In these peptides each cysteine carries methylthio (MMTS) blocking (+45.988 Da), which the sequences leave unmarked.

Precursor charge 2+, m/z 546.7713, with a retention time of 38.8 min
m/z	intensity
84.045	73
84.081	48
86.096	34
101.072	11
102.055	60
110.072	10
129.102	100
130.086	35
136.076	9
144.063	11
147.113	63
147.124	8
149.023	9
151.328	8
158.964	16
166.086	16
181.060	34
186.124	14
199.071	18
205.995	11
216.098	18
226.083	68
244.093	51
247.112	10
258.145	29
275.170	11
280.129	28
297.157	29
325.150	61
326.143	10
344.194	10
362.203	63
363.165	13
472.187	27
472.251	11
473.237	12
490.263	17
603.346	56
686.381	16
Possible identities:
1. ENVM[Oxidation]LQSQK, firm
Precursor mass error: -0.1 ppm; Matched intensity: 78%; Bond coverage: 6 of 8; Protein's organism: Homo sapiens; Measured neutral mass: 1091.528 Da
Peak labels: {"84.045": "E-H2O immonium", "84.081": "K-NH3 immonium", "86.096": "L/I immonium", "101.072": "Q immonium", "102.055": "a1", "129.102": "y1-H2O", "130.086": "y1-NH3", "147.113": "y1", "216.098": "a2", "226.083": "b2-H2O", "244.093": "b2", "247.112": "int(VM[Oxidation])", "258.145": "y2-NH3", "275.170": "y2", "325.150": "b3-H2O", "344.194": "y3-H2O", "362.203": "y3", "472.187": "b4-H2O", "472.251": "y4-H2O", "473.237": "y4-NH3", "490.263": "y4", "603.346": "y5", "686.381": "y6-CH4SO"}

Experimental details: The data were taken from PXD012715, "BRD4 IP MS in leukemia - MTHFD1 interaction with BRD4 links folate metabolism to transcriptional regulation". Sample origin: Homo sapiens. Experimental condition: strain: MV4-11; material: nuclear extract of leukemia cells; treatment: anti-BRD4 pull-down; extract: BRD4 immunopurification, on-bead digest. Digested with trypsin. For these measurements the instrument was Q Exactive and fragmentation was done by HCD.